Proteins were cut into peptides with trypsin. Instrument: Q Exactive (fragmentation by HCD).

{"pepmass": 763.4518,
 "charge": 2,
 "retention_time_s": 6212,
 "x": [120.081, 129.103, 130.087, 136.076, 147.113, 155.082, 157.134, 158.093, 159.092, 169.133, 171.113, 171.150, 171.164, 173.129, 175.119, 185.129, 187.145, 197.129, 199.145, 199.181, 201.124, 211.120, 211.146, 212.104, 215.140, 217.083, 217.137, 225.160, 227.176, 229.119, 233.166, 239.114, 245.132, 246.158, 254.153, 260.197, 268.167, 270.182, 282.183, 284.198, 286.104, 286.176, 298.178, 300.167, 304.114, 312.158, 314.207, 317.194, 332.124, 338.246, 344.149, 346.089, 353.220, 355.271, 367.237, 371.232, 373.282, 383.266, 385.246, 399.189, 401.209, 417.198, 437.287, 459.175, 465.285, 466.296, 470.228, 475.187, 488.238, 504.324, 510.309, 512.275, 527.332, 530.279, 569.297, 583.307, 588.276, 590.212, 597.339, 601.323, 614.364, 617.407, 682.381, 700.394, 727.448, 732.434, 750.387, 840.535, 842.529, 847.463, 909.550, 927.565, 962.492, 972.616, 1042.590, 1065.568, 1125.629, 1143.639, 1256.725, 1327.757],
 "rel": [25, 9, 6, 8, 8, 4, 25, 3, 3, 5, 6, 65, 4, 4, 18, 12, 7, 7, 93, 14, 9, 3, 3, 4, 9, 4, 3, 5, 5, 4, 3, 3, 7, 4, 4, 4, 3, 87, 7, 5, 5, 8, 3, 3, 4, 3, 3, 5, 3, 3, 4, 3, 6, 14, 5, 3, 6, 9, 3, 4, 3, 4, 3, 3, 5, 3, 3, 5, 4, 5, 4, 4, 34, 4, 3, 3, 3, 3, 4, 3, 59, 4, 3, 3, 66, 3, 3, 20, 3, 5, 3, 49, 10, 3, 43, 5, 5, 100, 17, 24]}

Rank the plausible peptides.
VVAITDSLLSPLAAR - 0.99

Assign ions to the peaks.
- 175.119: y1
- 246.158: y2
- 317.194: y3
- 527.332: y5
- 614.364: y6
- 727.448: y7
- 840.535: y8
- 927.565: y9
- 1042.590: y10
- 1143.639: y11
- 1256.725: y12
- 1327.757: y13
- 199.145: b2
- 270.182: b3
- 383.266: b4
- 158.093: y1-17
- 300.167: y3-17
- 510.309: y5-17
- 597.339: y6-17
- 909.550: y9-18
- 1125.629: y11-18
- 171.150: a2
- 355.271: a4
- 157.134: AI-28 internal
- 171.113: VA internal
- 173.129: SL-28 internal
- 185.129: AI internal
- 187.145: IT-28 internal
- 197.129: IT-18 internal
- 199.181: LL-28 internal
- 201.124: SL internal
- 211.146: PL internal
- 215.140: IT internal
- 217.083: TD internal
- 227.176: LL internal
- 268.167: AIT-18 internal
- 282.183: PLA internal
- 284.198: VAI internal
- 286.104: TDS-18 internal
- 286.176: AIT internal
- 298.178: LSP internal
- 304.114: TDS internal
- 314.207: SLL internal
- 353.220: PLAA internal
- 385.246: VAIT internal
- 417.198: ITDS internal

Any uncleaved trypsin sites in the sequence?
No.

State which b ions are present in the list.
b2, b3 and b4.

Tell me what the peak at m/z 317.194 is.
Peak at m/z 317.194, assigned y3: the last 3 residues (AAR), charge 1+.

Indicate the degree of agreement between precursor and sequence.
Theoretical m/z = 763.4510, thus error = +1.0 ppm.